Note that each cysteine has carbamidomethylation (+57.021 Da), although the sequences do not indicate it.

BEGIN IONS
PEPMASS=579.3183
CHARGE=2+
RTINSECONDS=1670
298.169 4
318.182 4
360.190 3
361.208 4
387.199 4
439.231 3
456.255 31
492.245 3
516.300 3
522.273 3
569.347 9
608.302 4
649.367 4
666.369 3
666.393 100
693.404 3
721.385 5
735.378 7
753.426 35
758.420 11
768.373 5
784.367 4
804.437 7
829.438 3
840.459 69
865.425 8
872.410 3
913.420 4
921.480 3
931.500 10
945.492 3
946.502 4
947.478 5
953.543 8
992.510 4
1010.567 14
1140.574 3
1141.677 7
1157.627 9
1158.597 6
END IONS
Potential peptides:
1. FGLSSPLPSPR - 0.99
Formula: C53H84N14O15; Calculated monoisotopic mass: 1156.6241 Da; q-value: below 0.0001; From protein: Nuclear factor of activated T-cells, cytoplasmic 4 (Nfatc4, Q8K120); Species: Mus musculus; Precursor neutral mass: 1156.622 Da
Annotation: 318.182 b3+ | 387.199 b4-H2O+ | 439.231 y4-NH3+ | 456.255 y4+ | 492.245 b5+ | 569.347 y5+ | 649.367 y6-NH3+ | 666.393 y6+ | 753.426 y7+ | 840.459 y8+ | 953.543 y9+ | 1010.567 y10+ | 1157.627 parent+

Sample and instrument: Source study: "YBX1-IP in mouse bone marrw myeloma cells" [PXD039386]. The specimen is from Mus musculus. Protein digestion was performed with trypsin. MS2 spectra: CID, acquired on Q Exactive HF.